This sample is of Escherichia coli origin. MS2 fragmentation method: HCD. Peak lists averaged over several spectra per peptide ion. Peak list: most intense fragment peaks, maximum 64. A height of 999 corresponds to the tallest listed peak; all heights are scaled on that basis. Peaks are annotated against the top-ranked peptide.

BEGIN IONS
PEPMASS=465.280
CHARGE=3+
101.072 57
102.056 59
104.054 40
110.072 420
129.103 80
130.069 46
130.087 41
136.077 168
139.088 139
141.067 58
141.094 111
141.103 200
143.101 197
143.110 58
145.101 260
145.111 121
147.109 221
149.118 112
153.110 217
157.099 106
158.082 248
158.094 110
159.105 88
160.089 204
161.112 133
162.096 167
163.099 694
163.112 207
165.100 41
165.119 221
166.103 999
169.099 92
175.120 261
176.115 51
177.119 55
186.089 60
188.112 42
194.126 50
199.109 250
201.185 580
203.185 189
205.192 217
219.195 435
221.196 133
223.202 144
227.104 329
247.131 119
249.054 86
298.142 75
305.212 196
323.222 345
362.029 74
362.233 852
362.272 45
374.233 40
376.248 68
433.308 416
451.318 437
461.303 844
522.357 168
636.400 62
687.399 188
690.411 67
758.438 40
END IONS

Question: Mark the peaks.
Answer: 451.32 y1; 522.36 y2; 636.40 y3; 362.23 b1; 461.30 b2; 687.40 b4; 758.44 b5; 690.41 y4-NH3; 433.31 a2; 298.14 internal PEA; 102.06 Imm-E; 305.21 cleaved tag

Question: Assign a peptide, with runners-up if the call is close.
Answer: (itraq8)-GVPEANAK(itraq8) (0.99)

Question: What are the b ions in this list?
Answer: b1, b2, b4 and b5.

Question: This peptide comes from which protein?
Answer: D-3-phosphoglycerate dehydrogenase (serA, P0A9T0), residues 126 to 133.